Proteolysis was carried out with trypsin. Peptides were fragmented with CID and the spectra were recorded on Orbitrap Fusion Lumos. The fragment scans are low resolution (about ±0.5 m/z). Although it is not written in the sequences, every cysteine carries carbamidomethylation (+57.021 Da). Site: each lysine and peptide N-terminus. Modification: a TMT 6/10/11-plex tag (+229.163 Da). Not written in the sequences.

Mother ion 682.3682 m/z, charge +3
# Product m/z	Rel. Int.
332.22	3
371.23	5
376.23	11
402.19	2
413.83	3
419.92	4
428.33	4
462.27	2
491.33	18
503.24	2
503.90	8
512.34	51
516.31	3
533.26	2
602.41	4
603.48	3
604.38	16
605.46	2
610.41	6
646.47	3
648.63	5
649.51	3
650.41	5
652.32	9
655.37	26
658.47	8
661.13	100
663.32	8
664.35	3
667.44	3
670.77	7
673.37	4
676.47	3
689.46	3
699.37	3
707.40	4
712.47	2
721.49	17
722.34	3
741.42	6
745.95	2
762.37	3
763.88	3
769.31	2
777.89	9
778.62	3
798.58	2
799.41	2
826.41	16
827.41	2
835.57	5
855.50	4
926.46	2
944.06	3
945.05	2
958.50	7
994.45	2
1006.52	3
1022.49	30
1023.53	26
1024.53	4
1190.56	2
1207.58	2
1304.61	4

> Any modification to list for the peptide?
Yes, the following: oxidation on M4.

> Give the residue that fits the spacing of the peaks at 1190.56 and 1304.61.
Gap: 114.05 | Match: asparagine (N) | Residue mass: 114.04

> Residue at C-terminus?
Lysine, written K.

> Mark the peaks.
376.23 = y1+, 491.33 = y2+, 604.38 = y3+, 741.42 = y4+, 855.50 = y5+, 428.33 = y5++, 926.46 = y6+, 512.34 = y7++, 610.41 = y9++, 516.31 = b3+, 663.32 = b4+, 826.41 = b5+, 1022.49 = b7+, 1190.56 = b9+, 1304.61 = b10+, 721.49 = b11++, 777.89 = b12++, 835.57 = b13++, 1006.52 = y7-NH3+, 605.46 = y3+ M+1, 664.35 = b4+ M+1, 827.41 = b5+ M+1

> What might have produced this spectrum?
- TGQM[Oxidation]YPVPANHLDK 99%

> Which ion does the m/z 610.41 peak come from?
Peak m/z 610.41 -> y9++: the last 9 residues (PVPANHLDK), charge 2+.